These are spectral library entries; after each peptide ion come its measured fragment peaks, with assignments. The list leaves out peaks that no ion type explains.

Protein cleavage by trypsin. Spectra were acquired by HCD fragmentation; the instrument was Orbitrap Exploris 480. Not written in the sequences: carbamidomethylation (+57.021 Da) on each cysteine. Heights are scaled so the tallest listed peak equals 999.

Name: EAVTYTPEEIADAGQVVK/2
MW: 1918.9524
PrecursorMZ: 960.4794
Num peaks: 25
201.087 176 b2
265.118 85 internal TY
282.145 38 b3-H2O
300.155 85 b3
366.165 52 internal TYT
383.192 150 b4-H2O
401.203 90 b4
530.331 46 y5
546.255 87 b5-H2O
564.267 50 b5
601.373 100 y6
628.330 112 y12^2
647.304 114 b6-H2O
665.315 70 b6
678.853 63 y13^2
716.396 58 y7
787.428 112 y8
900.515 64 y9
951.477 45 prec-H2O^2
1029.558 49 y10
1158.601 39 y11
1255.653 999 y12
1356.701 330 y13
1519.764 129 y14
1620.813 91 y15
Conf.: near certain, 99%

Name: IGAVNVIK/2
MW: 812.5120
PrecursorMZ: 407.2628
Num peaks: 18
129.102 89 y1-H2O
130.086 47 y1-NH3
143.118 93 a2
147.113 96 y1
171.113 180 b2
214.118 52 internal VN
242.150 40 b3
260.197 68 y2
285.156 44 internal AVN
342.177 74 internal GAVN
359.266 35 y3
384.225 46 internal AVNV
473.308 76 y4
537.302 29 b6-NH3
554.333 41 b6
572.376 69 y5
643.414 185 y6
700.435 999 y7
Conf.: near certain, 98%

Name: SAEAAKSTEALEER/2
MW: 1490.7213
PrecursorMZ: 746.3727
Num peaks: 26
131.081 98 a2
159.076 221 b2
175.118 126 y1
200.139 102 internal AK
201.087 72 internal AE
288.118 290 b3
304.161 201 y2
341.146 67 b4-H2O
359.156 328 b4
412.182 105 b5-H2O
430.192 268 b5
531.774 156 y9^2
567.292 129 y10^2
602.812 327 y11^2
617.327 146 y5
645.321 169 b7
658.328 94 y12-H2O^2
667.334 202 y12^2
702.853 71 y13^2
737.369 410 prec-H2O^2
847.415 282 y7
934.446 999 y8
1062.540 480 y9
1133.580 306 y10
1188.575 69 b12
1204.614 149 y11
Conf.: very likely, 90%

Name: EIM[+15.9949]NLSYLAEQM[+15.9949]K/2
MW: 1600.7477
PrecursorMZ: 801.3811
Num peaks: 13
129.102 325 y1-H2O
147.112 272 y1
215.139 469 a2
243.134 219 b2
372.156 438 b3-H2O
486.201 359 b4-H2O
599.286 263 b5-H2O
622.286 411 y5
735.367 306 y6
898.429 357 y7
985.465 999 y8
1034.482 325 b9-NH3
1212.595 257 y10
Conf.: near certain, 99%